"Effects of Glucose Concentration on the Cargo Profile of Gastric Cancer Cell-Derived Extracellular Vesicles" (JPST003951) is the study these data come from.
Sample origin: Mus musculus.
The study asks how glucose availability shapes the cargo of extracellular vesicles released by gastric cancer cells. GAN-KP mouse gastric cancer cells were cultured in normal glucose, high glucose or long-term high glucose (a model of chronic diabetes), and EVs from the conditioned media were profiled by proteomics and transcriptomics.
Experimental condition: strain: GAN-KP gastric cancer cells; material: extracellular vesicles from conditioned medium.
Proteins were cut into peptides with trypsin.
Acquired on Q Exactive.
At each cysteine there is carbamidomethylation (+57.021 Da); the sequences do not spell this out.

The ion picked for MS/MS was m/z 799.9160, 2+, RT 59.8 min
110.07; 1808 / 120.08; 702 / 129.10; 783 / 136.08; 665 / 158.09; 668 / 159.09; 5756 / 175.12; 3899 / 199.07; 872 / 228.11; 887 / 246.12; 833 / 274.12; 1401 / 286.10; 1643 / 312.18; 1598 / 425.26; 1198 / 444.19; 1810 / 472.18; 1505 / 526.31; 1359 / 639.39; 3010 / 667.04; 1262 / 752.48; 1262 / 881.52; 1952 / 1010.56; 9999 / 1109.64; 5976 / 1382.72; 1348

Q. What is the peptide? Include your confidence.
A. ESSWVEELLTLHR [confident]

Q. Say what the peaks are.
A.
mz,ion
110.07,imm(H)
158.09,y1-NH3
159.09,imm(W)
175.12,y1
199.07,b2-H2O
246.12,SW-CO internal
274.12,SW internal
286.10,b3-H2O
312.18,y2
425.26,y3
472.18,b4-H2O
526.31,y4
639.39,y5
752.48,y6
881.52,y7
1010.56,y8
1109.64,y9
1382.72,y11

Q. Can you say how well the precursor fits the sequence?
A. Error +4.6 ppm vs. calculated m/z 799.9123.

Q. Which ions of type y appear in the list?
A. y1, y2, y3, y4, y5, y6, y7, y8, y9 and y11.

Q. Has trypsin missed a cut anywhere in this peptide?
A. No.

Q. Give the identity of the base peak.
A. m/z 1010.56 is y8: the last 8 residues (EELLTLHR), charge 1+.